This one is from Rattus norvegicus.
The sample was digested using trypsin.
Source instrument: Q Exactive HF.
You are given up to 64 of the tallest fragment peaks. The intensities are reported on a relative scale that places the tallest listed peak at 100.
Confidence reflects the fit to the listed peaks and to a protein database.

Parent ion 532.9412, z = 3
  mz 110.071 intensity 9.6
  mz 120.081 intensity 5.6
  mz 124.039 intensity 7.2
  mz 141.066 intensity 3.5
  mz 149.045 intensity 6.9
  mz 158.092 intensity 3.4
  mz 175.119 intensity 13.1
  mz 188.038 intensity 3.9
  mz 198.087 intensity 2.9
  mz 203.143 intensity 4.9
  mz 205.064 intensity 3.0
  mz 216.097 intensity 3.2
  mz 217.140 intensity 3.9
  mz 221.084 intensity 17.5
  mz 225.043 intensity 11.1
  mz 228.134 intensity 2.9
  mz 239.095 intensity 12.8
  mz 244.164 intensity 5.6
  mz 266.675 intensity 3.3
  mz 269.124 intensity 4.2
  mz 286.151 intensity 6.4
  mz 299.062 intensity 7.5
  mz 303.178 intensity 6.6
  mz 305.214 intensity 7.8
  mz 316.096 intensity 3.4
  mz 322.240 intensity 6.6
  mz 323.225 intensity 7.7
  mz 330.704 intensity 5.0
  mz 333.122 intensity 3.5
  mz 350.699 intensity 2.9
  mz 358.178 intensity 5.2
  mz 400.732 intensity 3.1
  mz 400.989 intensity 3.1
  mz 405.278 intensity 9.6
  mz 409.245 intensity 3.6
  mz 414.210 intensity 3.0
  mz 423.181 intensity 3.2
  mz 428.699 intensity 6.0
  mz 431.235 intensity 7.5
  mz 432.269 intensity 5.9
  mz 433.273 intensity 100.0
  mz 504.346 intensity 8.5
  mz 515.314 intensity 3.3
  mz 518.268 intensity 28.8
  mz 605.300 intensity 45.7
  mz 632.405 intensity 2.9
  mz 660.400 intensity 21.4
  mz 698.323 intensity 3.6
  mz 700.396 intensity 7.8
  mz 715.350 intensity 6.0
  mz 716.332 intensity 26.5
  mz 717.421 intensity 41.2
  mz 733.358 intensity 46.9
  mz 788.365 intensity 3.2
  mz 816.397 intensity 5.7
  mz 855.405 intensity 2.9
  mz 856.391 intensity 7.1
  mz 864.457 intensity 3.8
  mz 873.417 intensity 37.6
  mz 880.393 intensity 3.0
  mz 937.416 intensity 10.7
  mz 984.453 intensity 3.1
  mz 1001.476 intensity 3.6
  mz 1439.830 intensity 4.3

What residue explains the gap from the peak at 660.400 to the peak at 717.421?
The difference is 57.021, which corresponds to glycine (G), residue mass 57.021.

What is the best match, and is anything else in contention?
[+304.2071]-QVQGM[+15.9949]QSSQQR, 0.99

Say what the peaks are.
158.092 (y1-NH3) | 175.119 (y1) | 198.087 (QS-H2O internal) | 205.064 (GM[+15.9949] internal) | 216.097 (QS internal) | 228.134 (VQ internal) | 286.151 (y2-NH3) | 303.178 (y2) | 305.214 (intact tag) | 333.122 (QGM[+15.9949] internal) | 358.178 (y6-H2O++) | 405.278 (a1) | 414.210 (y3-NH3) | 431.235 (y3) | 433.273 (b1) | 504.346 (a2) | 515.314 (b2-NH3) | 518.268 (y4) | 605.300 (y5) | 632.405 (a3) | 660.400 (b3) | 700.396 (b4-NH3) | 715.350 (y6-H2O) | 716.332 (y6-NH3) | 717.421 (b4) | 733.358 (y6) | 816.397 (y7-CH4SO) | 864.457 (b5) | 873.417 (y8-CH4SO) | 880.393 (y7) | 937.416 (y8) | 1001.476 (y9-CH4SO)

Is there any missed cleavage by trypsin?
Zero missed sites.

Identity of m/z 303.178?
What appears at m/z 303.178 is y2, namely the last 2 residues (QR), charge 1+.